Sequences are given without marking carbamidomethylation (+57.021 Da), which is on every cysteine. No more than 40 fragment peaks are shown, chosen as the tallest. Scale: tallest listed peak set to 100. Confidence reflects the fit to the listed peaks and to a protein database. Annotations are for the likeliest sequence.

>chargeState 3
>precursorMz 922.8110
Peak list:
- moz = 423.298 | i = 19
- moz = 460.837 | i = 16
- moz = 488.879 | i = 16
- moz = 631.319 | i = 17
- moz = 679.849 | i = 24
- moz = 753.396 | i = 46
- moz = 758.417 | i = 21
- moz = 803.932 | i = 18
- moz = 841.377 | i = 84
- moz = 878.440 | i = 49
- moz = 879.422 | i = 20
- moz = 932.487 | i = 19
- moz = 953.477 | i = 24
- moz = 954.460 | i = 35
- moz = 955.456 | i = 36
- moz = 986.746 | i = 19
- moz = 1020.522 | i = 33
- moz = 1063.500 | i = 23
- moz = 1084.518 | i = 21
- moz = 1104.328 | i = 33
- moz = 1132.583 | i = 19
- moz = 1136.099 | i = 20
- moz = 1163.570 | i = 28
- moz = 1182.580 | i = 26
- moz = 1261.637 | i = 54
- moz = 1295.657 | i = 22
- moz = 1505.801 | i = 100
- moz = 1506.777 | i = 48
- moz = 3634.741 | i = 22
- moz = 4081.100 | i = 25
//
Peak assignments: nothing assigned
Putative peptide: none found
Measured neutral mass: 2765.411 Da

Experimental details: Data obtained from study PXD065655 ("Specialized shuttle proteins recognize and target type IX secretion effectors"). The sample comes from Flavobacterium johnsoniae. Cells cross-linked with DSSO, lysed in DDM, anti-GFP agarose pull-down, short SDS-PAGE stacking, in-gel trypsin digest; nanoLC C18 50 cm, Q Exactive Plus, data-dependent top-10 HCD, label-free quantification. Conditions of this sample: strain: CJ1827 (streptomycin-resistant derivative of ATCC 17061); material: cell lysate; medium: Casitone Yeast Extract (CYE); extract: anti-GFP co-immunoprecipitation after DSSO cross-linking. The proteins were cleaved with trypsin. Spectra from Q Exactive Plus. Multiply charged fragments may be listed at their singly charged m/z, since the data were charge-deconvoluted.